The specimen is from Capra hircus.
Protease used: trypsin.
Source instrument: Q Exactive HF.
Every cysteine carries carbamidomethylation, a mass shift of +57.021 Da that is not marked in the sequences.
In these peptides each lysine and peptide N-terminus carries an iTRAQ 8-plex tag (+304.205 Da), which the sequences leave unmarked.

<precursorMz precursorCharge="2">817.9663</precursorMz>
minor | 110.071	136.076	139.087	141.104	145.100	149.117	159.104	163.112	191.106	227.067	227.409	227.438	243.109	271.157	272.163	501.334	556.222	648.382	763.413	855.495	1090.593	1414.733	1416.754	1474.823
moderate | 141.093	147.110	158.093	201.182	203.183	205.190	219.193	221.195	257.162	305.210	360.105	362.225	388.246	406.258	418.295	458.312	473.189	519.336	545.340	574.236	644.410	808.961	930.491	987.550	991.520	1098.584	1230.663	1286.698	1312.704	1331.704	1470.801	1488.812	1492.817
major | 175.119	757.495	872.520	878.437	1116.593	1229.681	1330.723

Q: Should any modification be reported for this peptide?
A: No modifications to list.

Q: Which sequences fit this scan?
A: TIEDDLVSALVR (prob. 99%)

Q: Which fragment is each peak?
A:
- y(7), 757.495
- y(1), 175.119
- y(8), 872.520
- b(5), 878.437
- y(11), 1229.681
- y(10), 1116.593
- b(1), 406.258
- b(6), 991.520
- y(9), 987.550
- y(6), 644.410
- y(5), 545.340
- precursor-18(2+), 808.961
- y(10)-18, 1098.584
- y(2)-17, 257.162
- int(IEDD), 473.189
- int(EDD), 360.105
- b(9)-18, 1230.663
- y(4), 458.312
- b(2), 519.336
- y(1)-17, 158.093
- b(3), 648.382
- b(2)-18, 501.334
- b(4), 763.413
- b(7), 1090.593
- y(8)-17, 855.495

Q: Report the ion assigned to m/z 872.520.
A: The peak at m/z 872.520 is the ion y(8), which here means the last 8 residues (DLVSALVR), charge 1+.

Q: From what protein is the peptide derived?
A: Pseudouridylate synthase 1 homolog (PUS1, A0A8C2PEZ8), residues 117 to 128.